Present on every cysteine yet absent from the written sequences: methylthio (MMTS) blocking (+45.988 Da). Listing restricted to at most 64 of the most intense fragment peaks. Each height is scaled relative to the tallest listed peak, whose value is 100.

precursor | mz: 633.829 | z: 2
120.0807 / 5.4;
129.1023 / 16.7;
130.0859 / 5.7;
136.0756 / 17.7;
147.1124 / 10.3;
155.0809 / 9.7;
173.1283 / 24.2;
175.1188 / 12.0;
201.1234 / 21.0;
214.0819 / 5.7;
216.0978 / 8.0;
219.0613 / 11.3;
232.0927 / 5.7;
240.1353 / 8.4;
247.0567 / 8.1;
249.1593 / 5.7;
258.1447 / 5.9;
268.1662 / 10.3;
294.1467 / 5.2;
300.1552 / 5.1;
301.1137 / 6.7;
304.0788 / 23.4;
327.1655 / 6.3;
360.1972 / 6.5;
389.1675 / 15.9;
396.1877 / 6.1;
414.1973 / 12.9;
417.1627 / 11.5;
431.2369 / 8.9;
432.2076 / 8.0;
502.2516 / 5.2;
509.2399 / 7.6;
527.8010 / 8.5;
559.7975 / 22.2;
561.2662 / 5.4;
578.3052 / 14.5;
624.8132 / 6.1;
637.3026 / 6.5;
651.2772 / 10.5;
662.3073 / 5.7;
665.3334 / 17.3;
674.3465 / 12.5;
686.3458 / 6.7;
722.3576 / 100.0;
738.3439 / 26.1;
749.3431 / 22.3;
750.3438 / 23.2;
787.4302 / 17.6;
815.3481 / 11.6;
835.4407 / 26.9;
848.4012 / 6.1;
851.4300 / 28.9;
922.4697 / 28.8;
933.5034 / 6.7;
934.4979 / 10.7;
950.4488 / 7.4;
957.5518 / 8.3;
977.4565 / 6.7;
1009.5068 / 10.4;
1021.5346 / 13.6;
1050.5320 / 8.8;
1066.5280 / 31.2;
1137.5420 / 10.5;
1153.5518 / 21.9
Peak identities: 175.12: y1, 360.20: y3, 431.24: y4, 578.31: y5, 665.33: y6, 722.36: y7, 835.44: y8, 922.47: y9, 1009.51: y10, 1066.53: y11, 1153.55: y12, 201.12: b2, 258.14: b3, 432.21: b5, 240.14: b3-H2O, 327.17: b4-H2O, 414.20: b5-H2O, 173.13: a2, 624.81: precursor-H2O^2+, 214.08: int(SGS-H2O), 232.09: int(SGS), 120.08: Imm-F
Assignment: LSGSSLGSFAANR
Reliability: 99%
Runners-up: none
Mods: none
Elemental formula: C53H87N17O19
Monoisotopic mass: 1265.6364 Da
Residues the ladder does not order: A11-N12

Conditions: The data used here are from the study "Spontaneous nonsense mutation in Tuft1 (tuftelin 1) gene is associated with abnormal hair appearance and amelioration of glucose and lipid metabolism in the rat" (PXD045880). Sample organism: Rattus norvegicus. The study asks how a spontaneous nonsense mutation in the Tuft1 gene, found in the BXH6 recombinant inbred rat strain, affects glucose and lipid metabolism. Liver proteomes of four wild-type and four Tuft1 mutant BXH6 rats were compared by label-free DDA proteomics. Recorded for this sample: strain: BXH6 recombinant inbred; material: liver; genotype: Tuft1 nonsense mutant. Proteolysis: trypsin. MS instrument: Orbitrap Exploris 480 | fragmentation: HCD.